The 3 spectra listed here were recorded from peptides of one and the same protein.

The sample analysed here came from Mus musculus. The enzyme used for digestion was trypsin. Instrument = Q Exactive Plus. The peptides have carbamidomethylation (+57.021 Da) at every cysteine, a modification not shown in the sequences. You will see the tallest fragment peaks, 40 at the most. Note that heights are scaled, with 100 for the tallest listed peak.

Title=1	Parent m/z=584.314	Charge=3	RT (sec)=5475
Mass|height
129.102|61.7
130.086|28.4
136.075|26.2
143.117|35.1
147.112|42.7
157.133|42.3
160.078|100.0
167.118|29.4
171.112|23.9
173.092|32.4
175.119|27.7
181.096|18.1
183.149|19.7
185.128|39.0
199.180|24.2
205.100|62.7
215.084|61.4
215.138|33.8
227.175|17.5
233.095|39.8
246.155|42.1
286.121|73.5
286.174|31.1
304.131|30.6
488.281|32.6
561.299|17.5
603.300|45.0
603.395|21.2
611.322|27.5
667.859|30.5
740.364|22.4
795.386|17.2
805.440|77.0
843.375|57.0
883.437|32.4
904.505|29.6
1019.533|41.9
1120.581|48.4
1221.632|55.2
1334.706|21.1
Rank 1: MTAILTTDVSDKAGSLK
Assignment confidence: confident
Labelled peaks:
147.112  y1
805.440  y8
904.505  y9
1019.533  y10
1120.581  y11
1221.632  y12
611.322  y12^2+
1334.706  y13
667.859  y13^2+
233.095  b2
304.131  b3
129.102  y1-18
130.086  y1-17
215.084  b2-18
286.121  b3-18
205.100  a2
157.133  AI-28 internal
173.092  TA internal
185.128  AI internal
199.180  IL-28 internal
215.138  LT internal
227.175  IL internal
286.174  TAI internal

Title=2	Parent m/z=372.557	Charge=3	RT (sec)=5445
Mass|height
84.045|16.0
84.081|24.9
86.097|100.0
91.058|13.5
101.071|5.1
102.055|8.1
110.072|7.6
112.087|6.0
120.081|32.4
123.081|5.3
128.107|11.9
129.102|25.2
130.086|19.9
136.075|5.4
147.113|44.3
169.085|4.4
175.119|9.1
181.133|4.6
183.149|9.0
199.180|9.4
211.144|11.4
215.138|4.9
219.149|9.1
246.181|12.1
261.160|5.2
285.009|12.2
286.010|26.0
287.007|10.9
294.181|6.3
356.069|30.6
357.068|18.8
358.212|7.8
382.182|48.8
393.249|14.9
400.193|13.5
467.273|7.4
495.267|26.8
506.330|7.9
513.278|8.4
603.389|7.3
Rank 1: ENRLPLFVK
Assignment confidence: confident
Labelled peaks:
147.113  y1
246.181  y2
393.249  y3
506.330  y4
603.389  y5
400.193  b3
513.278  b4
129.102  y1-18
130.086  y1-17
382.182  b3-18
495.267  b4-18
102.055  a1
183.149  LP-28 internal
211.144  LP internal
261.160  LF internal
358.212  PLF internal
84.045  immonium E-18
84.081  immonium K-17
86.097  immonium L/I
112.087  immonium R-17
120.081  immonium F

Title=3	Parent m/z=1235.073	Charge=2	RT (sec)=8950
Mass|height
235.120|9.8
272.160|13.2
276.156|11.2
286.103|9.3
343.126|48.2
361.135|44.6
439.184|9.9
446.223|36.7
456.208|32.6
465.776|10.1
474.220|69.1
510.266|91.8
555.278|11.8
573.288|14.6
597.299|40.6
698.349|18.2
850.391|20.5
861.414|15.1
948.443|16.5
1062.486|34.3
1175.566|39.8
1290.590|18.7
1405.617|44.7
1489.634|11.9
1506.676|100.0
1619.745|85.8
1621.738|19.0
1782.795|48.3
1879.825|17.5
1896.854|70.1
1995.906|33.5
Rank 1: DSTGLVNYLTDDLNSYTSPHEK
Assignment confidence: confident
Labelled peaks:
276.156  y2
510.266  y4
597.299  y5
698.349  y6
861.414  y7
948.443  y8
1062.486  y9
1175.566  y10
1290.590  y11
1405.617  y12
1506.676  y13
1619.745  y14
1782.795  y15
1896.854  y16
1995.906  y17
361.135  b4
474.220  b5
573.288  b6
850.391  b8
1489.634  y13-17
1879.825  y16-17
286.103  b3-18
343.126  b4-18
456.208  b5-18
555.278  b6-18
446.223  a5
235.120  PH internal
272.160  TGL internal
439.184  SYTS internal

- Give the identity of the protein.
  Ankyrin-2 (Ank2, Q8C8R3).